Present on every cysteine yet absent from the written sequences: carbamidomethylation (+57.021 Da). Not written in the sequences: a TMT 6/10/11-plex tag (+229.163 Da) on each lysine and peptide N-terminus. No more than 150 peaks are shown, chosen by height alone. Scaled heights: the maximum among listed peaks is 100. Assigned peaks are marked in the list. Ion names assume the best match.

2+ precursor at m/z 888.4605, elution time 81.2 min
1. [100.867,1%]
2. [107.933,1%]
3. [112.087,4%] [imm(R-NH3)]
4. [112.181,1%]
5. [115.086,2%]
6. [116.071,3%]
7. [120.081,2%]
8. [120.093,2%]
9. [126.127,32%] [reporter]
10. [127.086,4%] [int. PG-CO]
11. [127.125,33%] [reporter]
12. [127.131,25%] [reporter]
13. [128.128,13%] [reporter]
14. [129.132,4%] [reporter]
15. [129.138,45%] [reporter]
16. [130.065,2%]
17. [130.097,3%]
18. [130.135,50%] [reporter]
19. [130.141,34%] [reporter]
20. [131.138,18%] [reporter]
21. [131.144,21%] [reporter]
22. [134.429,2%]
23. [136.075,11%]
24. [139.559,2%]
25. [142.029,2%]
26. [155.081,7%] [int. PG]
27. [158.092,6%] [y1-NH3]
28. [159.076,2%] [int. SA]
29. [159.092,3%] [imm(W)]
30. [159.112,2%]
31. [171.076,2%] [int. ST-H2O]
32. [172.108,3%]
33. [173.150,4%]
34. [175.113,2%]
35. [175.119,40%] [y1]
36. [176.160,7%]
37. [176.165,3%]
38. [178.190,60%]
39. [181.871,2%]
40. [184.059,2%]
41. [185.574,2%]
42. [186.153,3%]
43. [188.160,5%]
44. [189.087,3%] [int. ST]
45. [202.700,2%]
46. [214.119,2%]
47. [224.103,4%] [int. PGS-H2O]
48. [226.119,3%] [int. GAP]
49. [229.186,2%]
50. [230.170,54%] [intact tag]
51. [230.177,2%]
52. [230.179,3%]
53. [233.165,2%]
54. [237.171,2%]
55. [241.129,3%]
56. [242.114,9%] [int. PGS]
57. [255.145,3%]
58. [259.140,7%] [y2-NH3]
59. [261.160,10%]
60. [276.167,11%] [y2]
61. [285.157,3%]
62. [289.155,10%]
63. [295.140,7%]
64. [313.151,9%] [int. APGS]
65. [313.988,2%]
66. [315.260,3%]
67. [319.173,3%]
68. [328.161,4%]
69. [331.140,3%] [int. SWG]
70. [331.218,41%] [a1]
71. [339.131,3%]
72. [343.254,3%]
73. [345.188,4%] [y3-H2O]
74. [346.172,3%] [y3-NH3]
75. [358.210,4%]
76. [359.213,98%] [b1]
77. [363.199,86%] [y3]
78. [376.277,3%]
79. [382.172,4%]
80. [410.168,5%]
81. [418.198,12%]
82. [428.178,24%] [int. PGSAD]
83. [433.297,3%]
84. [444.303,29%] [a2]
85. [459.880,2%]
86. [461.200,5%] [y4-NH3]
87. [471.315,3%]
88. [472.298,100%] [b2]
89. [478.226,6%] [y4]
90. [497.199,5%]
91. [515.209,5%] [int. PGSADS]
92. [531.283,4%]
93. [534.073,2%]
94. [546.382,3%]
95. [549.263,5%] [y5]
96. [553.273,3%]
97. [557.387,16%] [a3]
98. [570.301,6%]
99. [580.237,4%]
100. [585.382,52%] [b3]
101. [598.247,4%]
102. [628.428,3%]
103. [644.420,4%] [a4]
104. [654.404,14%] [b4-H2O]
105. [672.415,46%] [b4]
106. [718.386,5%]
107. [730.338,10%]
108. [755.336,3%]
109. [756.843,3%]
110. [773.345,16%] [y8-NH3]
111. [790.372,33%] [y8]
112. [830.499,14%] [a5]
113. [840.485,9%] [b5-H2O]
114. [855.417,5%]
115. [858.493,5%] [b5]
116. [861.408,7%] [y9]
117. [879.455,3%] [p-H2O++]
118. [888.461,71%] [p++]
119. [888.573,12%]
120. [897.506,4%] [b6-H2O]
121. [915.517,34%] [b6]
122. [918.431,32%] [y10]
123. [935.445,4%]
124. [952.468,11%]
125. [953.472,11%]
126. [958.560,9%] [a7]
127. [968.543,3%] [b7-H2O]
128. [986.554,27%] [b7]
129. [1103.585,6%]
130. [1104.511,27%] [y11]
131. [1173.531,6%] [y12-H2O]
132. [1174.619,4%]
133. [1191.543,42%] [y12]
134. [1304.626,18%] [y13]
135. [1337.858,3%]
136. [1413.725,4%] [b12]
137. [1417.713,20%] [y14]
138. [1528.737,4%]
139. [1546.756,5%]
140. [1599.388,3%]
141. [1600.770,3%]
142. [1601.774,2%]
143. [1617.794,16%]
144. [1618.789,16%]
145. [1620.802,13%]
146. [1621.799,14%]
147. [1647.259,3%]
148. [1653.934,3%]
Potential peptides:
1. ELISWGAPGSADSTR (99%)
Chemical formula: C74[13C]4H123N20[15N]O26; Backbone bonds with an ion: 12 of 14; Protein's organism: Homo sapiens; Measured neutral mass: 1774.906 Da; Residues whose order the peaks leave open: P8-S10

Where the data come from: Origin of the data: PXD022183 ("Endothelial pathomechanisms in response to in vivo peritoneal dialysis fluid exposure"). The sample derives from Homo sapiens. The proteins underwent trypsin digestion. The mass spectrometer used was Q Exactive, with HCD as the fragmentation method.